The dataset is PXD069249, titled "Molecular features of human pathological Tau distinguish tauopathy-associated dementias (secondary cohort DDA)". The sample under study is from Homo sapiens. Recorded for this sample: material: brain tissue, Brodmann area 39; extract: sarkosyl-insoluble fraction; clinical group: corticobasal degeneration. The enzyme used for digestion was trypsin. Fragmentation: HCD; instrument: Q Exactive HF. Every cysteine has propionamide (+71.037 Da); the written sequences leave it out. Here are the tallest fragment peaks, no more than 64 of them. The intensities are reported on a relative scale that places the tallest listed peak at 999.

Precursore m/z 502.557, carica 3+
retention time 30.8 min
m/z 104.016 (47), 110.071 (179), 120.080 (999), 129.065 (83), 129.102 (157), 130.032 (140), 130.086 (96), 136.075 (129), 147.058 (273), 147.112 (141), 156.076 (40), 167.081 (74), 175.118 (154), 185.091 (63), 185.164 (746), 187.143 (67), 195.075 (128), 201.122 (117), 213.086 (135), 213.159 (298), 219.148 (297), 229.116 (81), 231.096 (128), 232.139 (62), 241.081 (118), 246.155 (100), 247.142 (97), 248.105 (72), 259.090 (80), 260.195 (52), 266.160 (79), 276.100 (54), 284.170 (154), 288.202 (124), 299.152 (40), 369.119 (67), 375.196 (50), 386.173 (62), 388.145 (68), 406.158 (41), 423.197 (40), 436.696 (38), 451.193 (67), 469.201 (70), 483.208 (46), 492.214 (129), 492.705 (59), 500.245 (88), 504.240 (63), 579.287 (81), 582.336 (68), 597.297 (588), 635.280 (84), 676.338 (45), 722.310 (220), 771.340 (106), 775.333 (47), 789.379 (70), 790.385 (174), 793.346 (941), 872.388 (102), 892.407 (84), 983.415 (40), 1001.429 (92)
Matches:
- EEFVETCPSEHK - confident, 99%
Modifications: only the fixed ones | Elemental formula: C64H96N16O24S | Monoisotopic mass: 1504.6504 Da | Bonds covered: 9 of 11 | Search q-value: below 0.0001 | Protein: Microtubule-associated protein 2 (MAP2, P11137) | Protein positions: 1267-1278 | Neutral mass: 1504.649 Da
Peak assignments: immonium H at 110.07, immonium F at 120.08, y1-H2O at 129.10, y1-NH3 at 130.09, y1 at 147.11, a2 at 231.10, b2-H2O at 241.08, b2 at 259.09, y2-H2O at 266.16, y2 at 284.17, y5(2+) at 299.15, y6(2+) at 386.17, b3-H2O at 388.15, b3 at 406.16, y7(2+) at 436.70, int. PSEH at 451.19, y8-H2O(2+) at 492.21, y8-NH3(2+) at 492.71, y4 at 500.25, y5-H2O at 579.29, y5 at 597.30, y6 at 771.34, y7 at 872.39, y8-H2O at 983.42, y8 at 1001.43